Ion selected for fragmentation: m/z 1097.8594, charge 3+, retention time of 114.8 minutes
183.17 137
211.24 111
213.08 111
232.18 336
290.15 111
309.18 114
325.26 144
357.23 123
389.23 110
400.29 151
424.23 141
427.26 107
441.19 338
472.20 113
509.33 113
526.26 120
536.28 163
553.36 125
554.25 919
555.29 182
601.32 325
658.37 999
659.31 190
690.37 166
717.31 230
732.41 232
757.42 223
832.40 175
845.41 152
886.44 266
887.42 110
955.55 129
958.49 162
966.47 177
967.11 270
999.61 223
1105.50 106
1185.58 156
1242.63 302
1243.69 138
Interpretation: (+26)-EGNNLYC(cam)EVPINFAM(ox)AALGGEIEVPTLDGR
Est. probability: 0.40
Alternatives: none found
Neutral mass: 3290.556 Da
Peak annotations:
  213.08 b2
  232.18 y2
  309.18 b3-H2O
  424.23 b4-NH3
  441.19 b4
  526.26 a5
  536.28 b5-H2O
  553.36 b9++
  554.25 b5
  555.29 b5 isotope
  658.37 y6
  659.31 y6 isotope
  717.31 b6
  757.42 y7
  886.44 y8
  887.42 y8 isotope
  999.61 y9
  1105.50 b9
  1185.58 y11
  1242.63 y12
  1243.69 y12 isotope

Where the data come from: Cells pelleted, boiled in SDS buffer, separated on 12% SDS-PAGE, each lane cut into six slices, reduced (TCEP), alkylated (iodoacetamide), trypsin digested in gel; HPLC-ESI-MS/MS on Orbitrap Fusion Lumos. Protein digestion was performed with trypsin. The mass spectrometer used for acquisition was Orbitrap Fusion Lumos. The fragment scans are low resolution (about ±0.5 m/z).